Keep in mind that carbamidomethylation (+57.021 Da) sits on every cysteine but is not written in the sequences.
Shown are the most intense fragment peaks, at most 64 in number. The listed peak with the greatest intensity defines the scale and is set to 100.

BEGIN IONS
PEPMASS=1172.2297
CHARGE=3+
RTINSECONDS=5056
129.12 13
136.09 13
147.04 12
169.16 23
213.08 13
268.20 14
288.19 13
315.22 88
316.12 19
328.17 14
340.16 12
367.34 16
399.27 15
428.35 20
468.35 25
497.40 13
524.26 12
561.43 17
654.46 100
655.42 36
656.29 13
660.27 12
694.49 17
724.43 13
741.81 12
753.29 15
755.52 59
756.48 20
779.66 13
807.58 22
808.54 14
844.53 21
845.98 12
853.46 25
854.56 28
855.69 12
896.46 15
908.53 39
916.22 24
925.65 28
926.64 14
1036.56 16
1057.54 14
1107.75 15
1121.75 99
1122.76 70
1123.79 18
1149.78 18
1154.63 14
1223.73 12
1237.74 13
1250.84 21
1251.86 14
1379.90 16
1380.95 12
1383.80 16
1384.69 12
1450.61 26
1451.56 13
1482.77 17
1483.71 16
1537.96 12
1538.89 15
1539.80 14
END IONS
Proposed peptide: KFFETAEGM[Oxidation]NPDVGQYFSAEEPVAVTPEIPAK
P(correct): 0.99
PTMs: oxidation on M9
Formula: C159H236N36O52S
Calculated monoisotopic mass: 3513.6650 Da
Mass error: +0.6 ppm
Explained intensity: 62%
Cleavages seen: 16 of 31
Observed mass: 3513.667 Da
Residues whose order the peaks leave open: K1-A6, G8-M9, N10-D12, G14-F17, S18-A19, P22-V23, P27-E28, P30-A31
Peak identities:
  147.04 y1
  315.22 y3
  428.35 y4
  654.46 y6
  755.52 y7
  854.56 y8
  925.65 y9
  1121.75 y11
  561.43 y11²⁺
  1250.84 y12
  1379.90 y13
  1537.96 y15
  724.43 b6
  853.46 b7
  1057.54 b9
  1383.80 b12
  1482.77 b13
  741.81 b13²⁺
  129.12 y1-H2O
  908.53 y9-NH3
  1154.63 b10-NH3
  136.09 Y immonium
  655.42 y6 iso1
  756.48 y7 iso1
  855.69 y8 iso1
  926.64 y9 iso1
  1122.76 y11 iso1
  1251.86 y12 iso1
  1384.69 b12 iso1
  1483.71 b13 iso1

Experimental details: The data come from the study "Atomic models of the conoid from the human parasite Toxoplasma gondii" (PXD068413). Organism(s): Toxoplasma gondii. Digestion of the proteins employed trypsin. These spectra were measured on Orbitrap Eclipse. Fragment m/z values are accurate only to about 0.5.